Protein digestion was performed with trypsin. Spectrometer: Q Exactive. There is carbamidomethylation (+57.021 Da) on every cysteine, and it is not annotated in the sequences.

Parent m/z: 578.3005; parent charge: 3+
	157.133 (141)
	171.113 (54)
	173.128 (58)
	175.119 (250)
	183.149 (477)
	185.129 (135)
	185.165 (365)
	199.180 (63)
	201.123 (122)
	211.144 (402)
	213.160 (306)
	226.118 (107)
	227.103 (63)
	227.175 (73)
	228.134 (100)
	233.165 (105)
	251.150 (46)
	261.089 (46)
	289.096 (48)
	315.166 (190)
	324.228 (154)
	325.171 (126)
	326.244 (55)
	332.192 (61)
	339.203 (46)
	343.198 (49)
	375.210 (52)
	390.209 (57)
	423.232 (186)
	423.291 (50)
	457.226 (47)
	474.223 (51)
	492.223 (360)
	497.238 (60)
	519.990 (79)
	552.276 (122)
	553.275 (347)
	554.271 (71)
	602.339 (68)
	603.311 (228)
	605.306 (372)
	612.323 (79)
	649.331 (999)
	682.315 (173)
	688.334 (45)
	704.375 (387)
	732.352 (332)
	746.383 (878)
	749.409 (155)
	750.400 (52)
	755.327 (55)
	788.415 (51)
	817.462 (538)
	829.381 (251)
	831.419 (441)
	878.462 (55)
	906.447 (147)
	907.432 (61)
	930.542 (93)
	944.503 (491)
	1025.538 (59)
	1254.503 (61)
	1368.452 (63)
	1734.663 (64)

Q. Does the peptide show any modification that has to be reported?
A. Negative.

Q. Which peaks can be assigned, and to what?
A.
- y1 +R, 175.119
- y3 +TF, 423.232
- y4 +E, 552.276
- y5 +P, 649.331
- y5 2+, 325.171
- y6 +P, 746.383
- b2 +AL, 185.129
- b6, 688.334
- a2, 157.133
- internal KDV, 343.198

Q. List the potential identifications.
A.
#1 ALMEKDVTVPPETFR	0.99

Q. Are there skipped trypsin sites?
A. Yes, 1: after K5.

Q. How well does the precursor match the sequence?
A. The calculated m/z is 578.3028, so the error is -4.0 ppm.

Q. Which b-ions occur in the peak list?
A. b2 and b6.